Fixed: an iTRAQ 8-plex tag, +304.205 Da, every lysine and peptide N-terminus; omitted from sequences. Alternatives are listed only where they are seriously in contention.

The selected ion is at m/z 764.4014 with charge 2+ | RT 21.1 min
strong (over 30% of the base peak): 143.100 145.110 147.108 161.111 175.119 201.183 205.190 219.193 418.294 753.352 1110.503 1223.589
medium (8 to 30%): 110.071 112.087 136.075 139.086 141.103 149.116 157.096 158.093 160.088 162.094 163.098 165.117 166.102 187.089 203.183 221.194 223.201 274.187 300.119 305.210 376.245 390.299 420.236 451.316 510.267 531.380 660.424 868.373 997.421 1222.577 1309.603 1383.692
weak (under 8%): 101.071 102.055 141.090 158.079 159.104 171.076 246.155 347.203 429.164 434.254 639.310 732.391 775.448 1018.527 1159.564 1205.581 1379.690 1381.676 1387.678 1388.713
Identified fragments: 102.06 = imm E, 112.09 = imm R-17, 136.08 = imm Y, 158.09 = y1-17, 175.12 = y1, 246.16 = y2, 305.21 = tag ion, 347.20 = y3, 390.30 = a1, 418.29 = b1, 510.27 = y4, 531.38 = b2, 639.31 = y5, 660.42 = b3, 753.35 = y6, 775.45 = b4, 868.37 = y7, 997.42 = y8, 1018.53 = b6, 1110.50 = y9
Candidate: LIEDNEYTAR (prob. 50%); or IIEDNEYTAR (prob. 50%)

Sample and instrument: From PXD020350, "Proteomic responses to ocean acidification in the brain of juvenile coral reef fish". The sample was sourced from Acanthochromis polyacanthus. Conditions of this sample: material: whole brain; time: juvenile, 5 weeks old; extract: protein, tryptic peptides, SCX fractionated; mixed channels: control and elevated CO2 (short-term, long-term, inter-generational) for sensitive and tolerant parental phenotypes. Digestion was done with trypsin. Acquired on Q Exactive HF.